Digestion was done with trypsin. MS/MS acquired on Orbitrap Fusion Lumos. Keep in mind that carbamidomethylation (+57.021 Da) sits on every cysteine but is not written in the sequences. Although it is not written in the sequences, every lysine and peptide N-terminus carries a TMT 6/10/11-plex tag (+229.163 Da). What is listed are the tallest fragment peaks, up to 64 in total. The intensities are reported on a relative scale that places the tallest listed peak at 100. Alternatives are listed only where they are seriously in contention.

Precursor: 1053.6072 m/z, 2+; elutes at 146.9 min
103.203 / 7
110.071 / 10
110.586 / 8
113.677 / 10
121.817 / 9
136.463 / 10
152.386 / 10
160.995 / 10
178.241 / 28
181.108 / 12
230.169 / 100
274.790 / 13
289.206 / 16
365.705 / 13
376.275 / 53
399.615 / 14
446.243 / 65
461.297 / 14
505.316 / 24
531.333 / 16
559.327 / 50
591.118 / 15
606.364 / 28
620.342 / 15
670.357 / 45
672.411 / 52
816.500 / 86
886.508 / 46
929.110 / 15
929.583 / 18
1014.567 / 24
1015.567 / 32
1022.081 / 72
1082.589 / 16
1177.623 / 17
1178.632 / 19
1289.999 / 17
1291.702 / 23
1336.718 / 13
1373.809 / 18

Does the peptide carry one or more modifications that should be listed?
Nope.

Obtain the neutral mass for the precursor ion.
2105.200 Da, calculated as (m/z − 1.00728) × 2.

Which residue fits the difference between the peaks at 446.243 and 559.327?
Spacing 113.084 -> leucine or isoleucine (L/I), residue mass 113.084.

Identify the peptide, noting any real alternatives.
SELLVDQYLPLTEK
Estimated confidence: 99%

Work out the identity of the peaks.
y1+	376.275
y2+	505.316
y3+	606.364
y5+	816.500
y6+	929.583
b2+	446.243
b3+	559.327
b4+	672.411
b6+	886.508
b7+	1014.567
b8+	1177.623
a1+	289.206
a3+	531.333
tag ion	230.169
b8+ 13C	1178.632

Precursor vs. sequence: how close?
Error in ppm: -1.3 (calculated m/z 1053.6086).